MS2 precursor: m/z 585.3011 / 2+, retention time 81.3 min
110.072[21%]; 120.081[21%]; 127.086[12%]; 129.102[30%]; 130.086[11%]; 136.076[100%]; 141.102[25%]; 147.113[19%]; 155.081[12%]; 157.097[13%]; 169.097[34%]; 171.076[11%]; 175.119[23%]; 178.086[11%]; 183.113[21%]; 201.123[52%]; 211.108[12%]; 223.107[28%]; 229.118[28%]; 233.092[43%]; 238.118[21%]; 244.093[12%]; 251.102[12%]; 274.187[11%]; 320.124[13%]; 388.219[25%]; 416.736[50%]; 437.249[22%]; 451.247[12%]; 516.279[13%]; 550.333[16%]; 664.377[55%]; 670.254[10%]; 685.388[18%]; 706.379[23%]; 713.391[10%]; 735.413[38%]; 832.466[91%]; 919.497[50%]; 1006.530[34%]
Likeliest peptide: YSSPANLYVR
Match probability: 99%
Chemical formula: C53H80N14O16
Theoretical neutral mass: 1168.5877 Da
Intensity explained: 62%
Cleavages seen: 9 of 9
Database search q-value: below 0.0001
Precursor neutral mass: 1168.588 Da
Residues the ladder does not order: none
Labelled peaks:
136.08  immonium Y
141.10  int(PA-CO)
169.10  int(PA)
175.12  y1
223.11  a2
233.09  b2-H2O
251.10  b2
274.19  y2
320.12  b3-H2O
416.74  y7²⁺
437.25  y3
451.25  y8-H2O²⁺
550.33  y4
664.38  y5
735.41  y6
832.47  y7
919.50  y8
1006.53  y9

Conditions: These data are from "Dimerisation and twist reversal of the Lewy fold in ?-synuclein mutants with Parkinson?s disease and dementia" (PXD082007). The material is from Homo sapiens. Sample conditions: material: brain; extract: sarkosyl-insoluble fraction; clinical group: Parkinson's disease; method: label-free LC-MS/MS, Q Exactive Plus. The digestion used trypsin. Frag. method: HCD.